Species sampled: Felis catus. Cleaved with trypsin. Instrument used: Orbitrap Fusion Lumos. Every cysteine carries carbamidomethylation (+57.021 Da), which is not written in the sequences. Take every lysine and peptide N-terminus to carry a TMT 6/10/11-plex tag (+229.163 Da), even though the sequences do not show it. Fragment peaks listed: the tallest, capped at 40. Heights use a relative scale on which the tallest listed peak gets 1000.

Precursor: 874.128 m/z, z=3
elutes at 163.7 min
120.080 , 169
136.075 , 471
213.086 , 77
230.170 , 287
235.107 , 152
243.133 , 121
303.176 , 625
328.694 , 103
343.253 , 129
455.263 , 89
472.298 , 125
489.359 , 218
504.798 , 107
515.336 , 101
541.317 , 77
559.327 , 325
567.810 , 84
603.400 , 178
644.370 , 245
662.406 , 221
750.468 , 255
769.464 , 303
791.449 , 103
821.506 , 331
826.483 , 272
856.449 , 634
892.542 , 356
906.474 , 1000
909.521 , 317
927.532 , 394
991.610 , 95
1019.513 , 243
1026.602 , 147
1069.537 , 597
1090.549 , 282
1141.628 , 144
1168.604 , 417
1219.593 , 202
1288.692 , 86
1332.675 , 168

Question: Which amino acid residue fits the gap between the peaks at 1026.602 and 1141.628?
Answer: The observed gap, 115.026, agrees with the residue mass of aspartate (D), 115.027.

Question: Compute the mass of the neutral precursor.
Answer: In daltons, 2619.362, from (m/z − 1.00728) × 3.

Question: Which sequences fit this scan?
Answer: LESPLGTVDFLEAYPDILDQR 99%

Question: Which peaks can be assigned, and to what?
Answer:
120.08	imm(F)
136.08	imm(Y)
213.09	internal-PD
230.17	tag ion
235.11	internal-AY
243.13	internal-LE
303.18	y2
343.25	b1
472.30	b2
541.32	b3-H2O
559.33	b3
644.37	y5
769.46	b5
826.48	b6
856.45	y7
909.52	b7-H2O
927.53	b7
1019.51	y8
1026.60	b8
1090.55	y9
1141.63	b9
1219.59	y10
1288.69	b10
1332.68	y11

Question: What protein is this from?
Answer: Acyl-coenzyme A oxidase (ACOX3, A0ABI7Z2U2), residues 479 to 499.